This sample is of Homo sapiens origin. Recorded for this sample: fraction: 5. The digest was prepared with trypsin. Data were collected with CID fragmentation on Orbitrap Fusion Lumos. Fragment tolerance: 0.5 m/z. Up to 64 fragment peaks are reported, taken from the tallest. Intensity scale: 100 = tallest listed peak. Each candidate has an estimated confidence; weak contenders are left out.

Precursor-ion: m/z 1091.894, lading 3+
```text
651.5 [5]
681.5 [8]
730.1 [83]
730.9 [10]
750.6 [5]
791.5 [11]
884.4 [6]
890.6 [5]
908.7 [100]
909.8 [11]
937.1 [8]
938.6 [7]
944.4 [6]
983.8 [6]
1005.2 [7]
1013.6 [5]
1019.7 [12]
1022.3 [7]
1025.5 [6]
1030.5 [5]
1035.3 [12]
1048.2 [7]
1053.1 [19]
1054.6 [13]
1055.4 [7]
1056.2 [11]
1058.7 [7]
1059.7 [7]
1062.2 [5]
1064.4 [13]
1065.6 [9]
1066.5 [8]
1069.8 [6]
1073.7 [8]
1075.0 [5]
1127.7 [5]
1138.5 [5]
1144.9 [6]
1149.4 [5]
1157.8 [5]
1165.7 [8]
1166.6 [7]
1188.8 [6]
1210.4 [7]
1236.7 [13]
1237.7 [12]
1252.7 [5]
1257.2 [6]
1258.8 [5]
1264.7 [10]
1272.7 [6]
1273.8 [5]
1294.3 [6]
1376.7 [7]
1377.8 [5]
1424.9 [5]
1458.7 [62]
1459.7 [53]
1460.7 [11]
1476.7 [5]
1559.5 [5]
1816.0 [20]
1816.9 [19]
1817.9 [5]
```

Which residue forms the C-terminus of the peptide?
R, that is, arginine.

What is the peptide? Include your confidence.
* [TMT6plex]-AFTELFQVAC[Trioxidation]AK[TMT6plex]PPPLGLC[Carbamidomethyl]DYPSSR - 0.90

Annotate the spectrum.
681.5 (y12++) | 730.1 (y13++) | 791.5 (b5) | 884.4 (y7) | 908.7 (y14++ or b12++) | 938.6 (b6) | 1019.7 (y16++) | 1165.7 (b8) | 1166.6 (b8 M+1) | 1236.7 (b9) | 1237.7 (b9 M+1) | 1264.7 (y11) | 1458.7 (y13 or b11) | 1816.0 (y14 or b12)

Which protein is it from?
Tubulin--tyrosine ligase-like protein 12 (TTLL12, Q14166), residues 554 to 578.